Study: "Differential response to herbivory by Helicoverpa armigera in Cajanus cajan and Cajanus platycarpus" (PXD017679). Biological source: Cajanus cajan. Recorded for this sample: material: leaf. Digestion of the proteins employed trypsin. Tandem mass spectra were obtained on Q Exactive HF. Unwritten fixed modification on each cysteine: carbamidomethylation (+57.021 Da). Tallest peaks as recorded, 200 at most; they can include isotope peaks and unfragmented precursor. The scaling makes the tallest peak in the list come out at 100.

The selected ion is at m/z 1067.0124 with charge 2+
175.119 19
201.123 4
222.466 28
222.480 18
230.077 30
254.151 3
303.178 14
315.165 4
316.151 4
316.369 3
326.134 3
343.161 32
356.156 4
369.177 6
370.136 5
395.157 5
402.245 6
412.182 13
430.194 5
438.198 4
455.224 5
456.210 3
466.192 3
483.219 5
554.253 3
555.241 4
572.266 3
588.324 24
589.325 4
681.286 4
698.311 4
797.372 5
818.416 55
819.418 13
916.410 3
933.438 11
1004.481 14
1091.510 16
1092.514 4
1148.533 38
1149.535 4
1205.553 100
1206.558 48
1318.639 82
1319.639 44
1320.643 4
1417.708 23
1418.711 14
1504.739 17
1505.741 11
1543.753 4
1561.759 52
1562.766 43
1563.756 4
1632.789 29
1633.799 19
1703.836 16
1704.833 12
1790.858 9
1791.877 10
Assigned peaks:
m/z 175.119: y1
m/z 303.178: y2
m/z 402.245: y3
m/z 588.324: y4
m/z 818.416: y6
m/z 933.438: y7
m/z 1091.510: y9
m/z 1148.533: y10
m/z 1205.553: y11
m/z 1318.639: y12
m/z 1417.708: y13
m/z 1504.739: y14
m/z 1561.759: y15
m/z 1632.789: y16
m/z 1703.836: y17
m/z 1790.858: y18
m/z 230.077: b2
m/z 343.161: b3
m/z 430.194: b4
m/z 572.266: b6
m/z 916.410: y7-NH3
m/z 1543.753: y15-H2O
m/z 326.134: b3-NH3
m/z 412.182: b4-H2O
m/z 483.219: b5-H2O
m/z 554.253: b6-H2O
m/z 555.241: b6-NH3
m/z 698.311: b8-H2O
m/z 797.372: b9-H2O
m/z 315.165: a3
m/z 201.123: internal LS
m/z 316.151: internal DLS
m/z 589.325: y4 13C
m/z 819.418: y6 13C
m/z 1092.514: y9 13C
m/z 1149.535: y10 13C
m/z 1206.558: y11 13C
m/z 1319.639: y12 13C
m/z 1320.643: y12 13C2
m/z 1418.711: y13 13C
m/z 1505.741: y14 13C
m/z 1562.766: y15 13C
m/z 1563.756: y15 13C2
m/z 1633.799: y16 13C
m/z 1704.833: y17 13C
Plausible peptides:
#1 NDLSAAGSVLGGGTDTEWVQR, high
Modified residues: none | Chemical formula: C89H141N27O34 | Error: -1.5 ppm | Matched intensity: 88% | Bond coverage: 17 of 20 | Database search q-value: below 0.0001 | Protein match: Maintenance of Photosystem II under High light 2 C-terminal domain-containing protein (KK1_047035, A0A151QPU1) | Residues: 129-149 | Taxon: Cajanus cajan | Neutral mass: 2132.010 Da